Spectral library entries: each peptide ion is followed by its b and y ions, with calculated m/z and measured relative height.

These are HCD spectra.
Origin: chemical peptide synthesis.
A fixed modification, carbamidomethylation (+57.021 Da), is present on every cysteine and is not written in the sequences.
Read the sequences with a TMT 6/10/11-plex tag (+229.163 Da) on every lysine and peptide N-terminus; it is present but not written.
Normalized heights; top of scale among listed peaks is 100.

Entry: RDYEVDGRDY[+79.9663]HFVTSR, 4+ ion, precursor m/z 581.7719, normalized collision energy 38
1) 175.1190 40.99 "y1"
2) 193.6393 9.00 "b1++"
3) 251.1528 60.99 "b2++"
4) 262.1510 9.00 "y2"
5) 363.1987 39.99 "y3"
6) 373.7008 7.00 "y6++"
7) 397.2057 33.01 "b4++"
8) 407.5456 7.00 "b8+++"
9) 439.8627 17.00 "y10+++"
10) 445.8879 26.00 "b9+++"
11) 446.7399 6.00 "b5++"
12) 462.2671 58.01 "y4"
13) 478.2050 3.00 "y11+++"
14) 495.2157 18.01 "y7++"
15) 501.2982 5.00 "b2"
16) 504.2534 100.00 "b6++"
17) 511.2278 5.00 "y12+++"
18) 526.8978 8.00 "b10+++"
19) 532.7642 5.00 "b7++"
20) 552.7291 3.00 "y8++"
21) 572.5840 50.98 "b11+++"
22) 609.3355 43.99 "y5"
23) 610.8147 6.00 "b8++"
24) 621.6069 18.99 "b12+++"
25) 630.7797 4.00 "y9++"
26) 654.6297 4.00 "b13+++"
27) 659.2904 64.99 "y10++"
28) 668.3282 16.00 "b9++"
29) 688.3123 3.00 "b14+++"
30) 716.8039 11.00 "y11++"
31) 766.3381 11.00 "y12++"
32) 789.8430 7.00 "b10++"
33) 793.4042 8.00 "b4"
34) 858.3724 12.00 "b11++"
35) 912.3911 7.00 "y14++"
36) 989.4241 9.00 "y7"
37) 1007.4995 8.00 "b6"
38) 1104.4510 3.00 "y8"

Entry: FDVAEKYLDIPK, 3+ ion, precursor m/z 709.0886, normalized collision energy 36
1) 376.2757 28.56 "y1"
2) 377.2386 7.14 "b1"
3) 473.3285 82.13 "y2"
4) 492.2656 32.15 "b2"
5) 574.8394 17.86 "b6++"
6) 586.4125 46.44 "y3"
7) 591.3340 7.14 "b3"
8) 656.3711 14.28 "b7++"
9) 662.3711 7.14 "b4"
10) 667.9260 10.71 "y7++"
11) 701.4395 14.28 "y4"
12) 712.9131 14.28 "b8++"
13) 732.4473 3.57 "y8++"
14) 767.9659 7.14 "y9++"
15) 770.4266 100.00 "b9++"
16) 791.4137 10.71 "b5"
17) 814.5236 7.14 "y5"
18) 817.5001 14.28 "y10++"
19) 826.9686 14.28 "b10++"
20) 875.0135 7.14 "y11++"
21) 977.5869 7.14 "y6"

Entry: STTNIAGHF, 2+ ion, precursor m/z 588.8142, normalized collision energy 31
1) 303.1452 27.00 "y2"
2) 360.1666 14.00 "y3"
3) 418.2499 2.00 "b2"
4) 431.2037 6.00 "y4"
5) 506.2747 18.01 "b8++"
6) 519.2976 4.00 "b3"
7) 544.2878 1.00 "y5"
8) 633.3405 30.00 "b4"
9) 746.4246 32.01 "b5"
10) 817.4617 47.00 "b6"
11) 874.4832 100.00 "b7"

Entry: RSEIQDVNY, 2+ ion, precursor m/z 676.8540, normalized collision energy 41
1) 182.0812 6.00 "y1"
2) 296.1241 2.00 "y2"
3) 358.2186 3.00 "b4++"
4) 386.2713 4.00 "b1"
5) 422.2479 16.00 "b5++"
6) 473.3033 2.00 "b2"
7) 479.7614 100.00 "b6++"
8) 529.2956 3.00 "b7++"
9) 586.3171 11.00 "b8++"
10) 602.3459 13.00 "b3"
11) 715.4300 7.00 "b4"
12) 843.4886 7.00 "b5"
13) 958.5155 37.99 "b6"
14) 1057.5840 2.00 "b7"
15) 1171.6268 2.00 "b8"

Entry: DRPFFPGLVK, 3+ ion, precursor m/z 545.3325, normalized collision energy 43
1) 251.1528 15.00 "b2++"
2) 299.6791 4.00 "b3++"
3) 345.1971 26.00 "b1"
4) 371.7549 12.00 "y5++"
5) 373.2133 16.00 "b4++"
6) 376.2757 100.00 "y1"
7) 446.7476 14.00 "b5++"
8) 475.3441 71.00 "y2"
9) 495.2740 9.00 "b6++"
10) 501.2982 14.00 "b2"
11) 523.7847 34.01 "b7++"
12) 580.3267 24.00 "b8++"
13) 588.4282 22.00 "y3"
14) 629.8609 6.00 "b9++"
15) 645.4497 52.98 "y4"
16) 742.5024 68.02 "y5"
17) 745.4194 9.00 "b4"
18) 889.5709 5.00 "y6"
19) 892.4879 10.00 "b5"
20) 1036.6393 1.00 "y7"
21) 1046.5621 12.00 "b7"
22) 1133.6920 8.00 "y8"
23) 1159.6461 9.00 "b8"
24) 1258.7146 3.00 "b9"

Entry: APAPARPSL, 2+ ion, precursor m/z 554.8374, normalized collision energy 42
1) 132.1019 2.00 "y1"
2) 219.1339 10.00 "y2"
3) 301.2073 100.00 "b1"
4) 316.1867 30.00 "y3"
5) 320.6925 4.00 "y6++"
6) 397.2477 40.99 "b6++"
7) 398.2601 9.00 "b2"
8) 445.7741 3.00 "b7++"
9) 469.2972 83.01 "b3"
10) 472.2878 5.00 "y4"
11) 489.2901 6.00 "b8++"
12) 543.3250 2.00 "y5"
13) 566.3500 2.00 "b4"
14) 637.3871 18.99 "b5"
15) 640.3777 21.00 "y6"
16) 711.4148 7.00 "y7"
17) 808.4676 89.99 "y8"

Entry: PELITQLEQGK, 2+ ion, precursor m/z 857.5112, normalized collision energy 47
1) 327.2230 2.00 "b1"
2) 376.2757 13.00 "y1"
3) 433.2972 17.00 "y2"
4) 456.2656 100.00 "b2"
5) 561.3558 12.00 "y3"
6) 569.3496 50.98 "b3"
7) 682.4337 18.99 "b4"
8) 690.3984 6.00 "y4"
9) 783.4814 9.00 "b5"
10) 803.4824 4.00 "y5"
11) 911.5400 7.00 "b6"
12) 931.5410 2.00 "y6"
13) 1024.6240 2.00 "b7"
14) 1032.5887 2.00 "y7"
15) 1153.6666 1.00 "b8"

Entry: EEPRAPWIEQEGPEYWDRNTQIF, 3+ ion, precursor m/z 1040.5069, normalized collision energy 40
1) 166.0863 17.00 "y1"
2) 279.1703 7.00 "y2"
3) 359.2128 48.00 "b1"
4) 371.2083 42.99 "b4++"
5) 406.7268 3.00 "b5++"
6) 455.2532 7.00 "b6++"
7) 488.2554 100.00 "b2"
8) 548.2928 28.00 "b7++"
9) 604.8349 22.00 "b8++"
10) 669.3562 52.00 "b9++"
11) 733.3855 28.00 "b10++"
12) 741.4092 9.00 "b4"
13) 778.4206 60.99 "y6"
14) 797.9068 32.01 "b11++"
15) 812.4464 8.00 "b5"
16) 826.4175 29.00 "b12++"
17) 874.9439 5.00 "b13++"
18) 893.4476 12.00 "y7"
19) 939.4652 36.01 "b14++"
20) 1020.9969 9.00 "b15++"
21) 1079.5269 30.00 "y8"
22) 1095.5785 10.00 "b7"
23) 1171.5499 8.00 "b17++"
24) 1208.6625 6.00 "b8"
25) 1242.5902 18.01 "y9"
26) 1316.6326 14.00 "y21++"
27) 1337.7051 12.00 "b9"
28) 1468.6855 10.00 "y11"
29) 1525.7070 18.99 "y12"

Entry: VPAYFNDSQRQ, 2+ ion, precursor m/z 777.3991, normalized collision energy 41
1) 147.0764 12.00 "y1"
2) 303.1775 11.00 "y2"
3) 329.2386 100.00 "b1"
4) 426.2914 7.00 "b2"
5) 431.2361 8.00 "y3"
6) 497.3285 25.00 "b3"
7) 518.2681 96.00 "y4"
8) 633.2951 10.00 "y5"
9) 660.3918 33.01 "b4"
10) 747.3380 9.00 "y6"
11) 807.4603 10.00 "b5"
12) 894.4064 20.00 "y7"
13) 1036.5302 7.00 "b7"
14) 1057.4697 12.00 "y8"
15) 1128.5068 15.00 "y9"
16) 1225.5596 91.99 "y10"

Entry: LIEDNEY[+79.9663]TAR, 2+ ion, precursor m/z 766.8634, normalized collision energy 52
1) 175.1190 100.00 "y1"
2) 246.1561 27.00 "y2"
3) 343.2543 95.02 "b1"
4) 347.2037 10.00 "y3"
5) 456.3383 34.01 "b2"
6) 585.3809 16.00 "b3"
7) 590.2334 7.00 "y4"
8) 700.4079 36.01 "b4"
9) 719.2760 2.00 "y5"
10) 814.4508 12.00 "b5"
11) 833.3189 5.00 "y6"
12) 943.4934 3.00 "b6"
13) 948.3459 1.00 "y7"

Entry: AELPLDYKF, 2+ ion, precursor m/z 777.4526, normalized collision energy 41
1) 301.2073 24.00 "b1"
2) 430.2499 100.00 "b2"
3) 523.3442 15.00 "y2"
4) 543.3340 39.99 "b3"
5) 640.3867 8.00 "b4"
6) 686.4075 39.99 "y3"
7) 694.9131 2.00 "b8++"
8) 753.4708 5.00 "b5"
9) 801.4344 12.00 "y4"
10) 868.4977 31.01 "b6"
11) 914.5185 3.00 "y5"
12) 1011.5712 29.00 "y6"
13) 1031.5610 3.00 "b7"
14) 1124.6553 5.00 "y7"
15) 1253.6979 2.00 "y8"

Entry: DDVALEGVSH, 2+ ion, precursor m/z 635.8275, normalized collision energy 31
1) 156.0768 99.02 "y1"
2) 243.1088 100.00 "y2"
3) 399.1987 22.00 "y4"
4) 460.2241 13.00 "b2"
5) 630.3297 32.01 "b4"
6) 743.4137 36.01 "b5"
7) 872.4563 45.00 "b6"
8) 929.4777 56.01 "b7"
9) 1028.5461 71.00 "b8"
10) 1115.5781 54.00 "b9"